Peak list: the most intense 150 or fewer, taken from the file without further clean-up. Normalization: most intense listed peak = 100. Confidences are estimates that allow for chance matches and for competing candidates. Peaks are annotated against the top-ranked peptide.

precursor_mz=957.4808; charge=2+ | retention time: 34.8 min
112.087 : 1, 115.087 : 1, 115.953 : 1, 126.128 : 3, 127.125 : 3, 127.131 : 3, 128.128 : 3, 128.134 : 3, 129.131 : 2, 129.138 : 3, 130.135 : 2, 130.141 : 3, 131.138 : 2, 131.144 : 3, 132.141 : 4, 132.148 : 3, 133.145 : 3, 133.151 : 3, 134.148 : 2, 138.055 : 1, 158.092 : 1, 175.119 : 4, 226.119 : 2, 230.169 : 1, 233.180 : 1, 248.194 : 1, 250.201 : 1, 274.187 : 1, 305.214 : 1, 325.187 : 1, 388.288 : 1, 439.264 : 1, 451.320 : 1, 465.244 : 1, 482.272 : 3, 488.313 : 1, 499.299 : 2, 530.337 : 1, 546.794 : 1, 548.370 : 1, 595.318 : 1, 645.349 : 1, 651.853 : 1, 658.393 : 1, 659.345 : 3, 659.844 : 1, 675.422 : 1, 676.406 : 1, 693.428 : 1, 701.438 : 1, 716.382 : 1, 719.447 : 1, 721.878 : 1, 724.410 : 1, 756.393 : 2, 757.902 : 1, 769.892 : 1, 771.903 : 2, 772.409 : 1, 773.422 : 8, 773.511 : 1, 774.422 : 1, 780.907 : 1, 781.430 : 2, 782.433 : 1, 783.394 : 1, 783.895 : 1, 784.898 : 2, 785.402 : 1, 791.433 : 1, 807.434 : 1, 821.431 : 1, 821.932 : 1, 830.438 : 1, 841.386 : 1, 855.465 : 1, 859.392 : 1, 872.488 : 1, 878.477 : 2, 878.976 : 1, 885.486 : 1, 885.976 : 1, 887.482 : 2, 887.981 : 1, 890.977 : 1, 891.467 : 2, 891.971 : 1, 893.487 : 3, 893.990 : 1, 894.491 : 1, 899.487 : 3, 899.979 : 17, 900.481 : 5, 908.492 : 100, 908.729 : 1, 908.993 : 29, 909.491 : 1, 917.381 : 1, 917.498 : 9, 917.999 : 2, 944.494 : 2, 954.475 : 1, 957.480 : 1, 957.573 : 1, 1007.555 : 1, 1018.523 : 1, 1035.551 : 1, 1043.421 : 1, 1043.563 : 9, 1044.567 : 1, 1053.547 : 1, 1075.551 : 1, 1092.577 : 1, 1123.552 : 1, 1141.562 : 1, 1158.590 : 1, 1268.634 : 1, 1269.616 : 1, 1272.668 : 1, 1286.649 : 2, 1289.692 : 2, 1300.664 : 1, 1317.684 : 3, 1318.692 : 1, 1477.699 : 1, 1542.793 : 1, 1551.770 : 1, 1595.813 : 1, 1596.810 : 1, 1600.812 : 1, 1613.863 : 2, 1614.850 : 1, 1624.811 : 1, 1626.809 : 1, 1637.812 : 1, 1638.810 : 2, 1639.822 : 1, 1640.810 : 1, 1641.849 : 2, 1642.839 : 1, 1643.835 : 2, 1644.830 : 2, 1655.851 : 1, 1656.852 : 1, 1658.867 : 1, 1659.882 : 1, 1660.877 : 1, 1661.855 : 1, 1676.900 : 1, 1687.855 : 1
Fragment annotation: y1 +R (175.119), y2 +V (274.187), y4 +PQ (499.299), y6 +PQ (724.410), y7 +G (781.430), y8 +Y (944.494), y9 +V (1043.563), y10 +D (1158.590), y11 +Q (1286.649), y12++ +R (721.878), y1-NH3 (158.092), y4-NH3 (482.272), y10-NH3 (1141.562), y11-H2O (1268.634), b2-H3PO4 (530.337), b3-H3PO4 (658.393), b4-H3PO4 (773.422), b5-H3PO4 (872.488), b6-H3PO4 (1035.551), b7-H3PO4 (1092.577), b7-H3PO4++ (546.794), b8-H3PO4++ (595.318), b9-H3PO4 (1317.684), b9-H3PO4++ (659.345), b11-H3PO4 (1542.793), b11-H3PO4++ (771.903), b12-H3PO4++ (821.431), precursor-H3PO4++ (908.492), precursor++ (957.480), internal-PQ (226.119), internal-PQV (325.187), imm R-NH3 (112.087), tag ion (305.214), tag reporter (126.128), tag reporter (127.125), tag reporter (127.131), tag reporter (128.128), tag reporter (128.134), tag reporter (129.131), tag reporter (129.138), tag reporter (130.135), tag reporter (130.141), tag reporter (131.138), tag reporter (131.144), tag reporter (132.141), tag reporter (132.148), tag reporter (133.145), tag reporter (133.151), tag reporter (134.148), b9-H3PO4++ M+1 (659.844), b11-H3PO4++ M+1 (772.409), b4-H3PO4 M+1 (774.422), y7 M+1 (782.433), b12-H3PO4++ M+1 (821.932), precursor-H3PO4++ M+1 (908.993), precursor-H3PO4++ M+2 (909.491), y9 M+1 (1044.567), b9-H3PO4 M+1 (1318.692)
Interpretation: [TMTpro]-S[Phospho]RQDVYGPQPQVR, 0.99
Modified residues: a TMTpro tag on the N-terminus and phosphorylation on S1 | Chemical formula: C73[13C]7H130N23[15N]2O27P | Calculated mass: 1912.9481 Da | Mass error: -0.6 ppm | Bond coverage: 10 of 12 | Protein: Catenin delta-1 (CTNND1, O60716) | Order not fixed by the main ion series: P8-Q9, P10-Q11

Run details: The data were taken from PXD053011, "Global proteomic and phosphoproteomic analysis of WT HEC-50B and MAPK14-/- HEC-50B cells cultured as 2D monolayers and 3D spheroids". Biological source: Homo sapiens. For digestion, trypsin was used. These are HCD spectra acquired on Orbitrap Exploris 480.